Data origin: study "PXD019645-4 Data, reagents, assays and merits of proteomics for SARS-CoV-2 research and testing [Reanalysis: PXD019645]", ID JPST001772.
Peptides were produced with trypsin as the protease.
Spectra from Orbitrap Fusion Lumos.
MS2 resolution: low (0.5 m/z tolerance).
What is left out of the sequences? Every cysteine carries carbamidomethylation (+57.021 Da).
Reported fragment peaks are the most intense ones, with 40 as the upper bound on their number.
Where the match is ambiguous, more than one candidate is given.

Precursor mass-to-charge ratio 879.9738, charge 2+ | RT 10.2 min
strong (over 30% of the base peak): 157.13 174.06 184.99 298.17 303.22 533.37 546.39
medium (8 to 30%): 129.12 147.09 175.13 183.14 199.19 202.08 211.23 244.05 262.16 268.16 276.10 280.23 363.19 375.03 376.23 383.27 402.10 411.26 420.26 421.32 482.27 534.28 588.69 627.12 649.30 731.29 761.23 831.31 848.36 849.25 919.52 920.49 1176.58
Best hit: SPLIATPTFVADKDGAR (almost certain)
Elemental formula: C78H127N21O25
Calculated monoisotopic mass: 1757.9312 Da
Precursor error: +1.1 ppm
Neutral mass: 1757.933 Da
Peak identities:
175.13,y1
303.22,y3
546.39,y5
831.31,y8
1176.58,y11
184.99,b2
298.17,b3
411.26,b4
482.27,b5
280.23,b3-H2O
157.13,a2
383.27,a4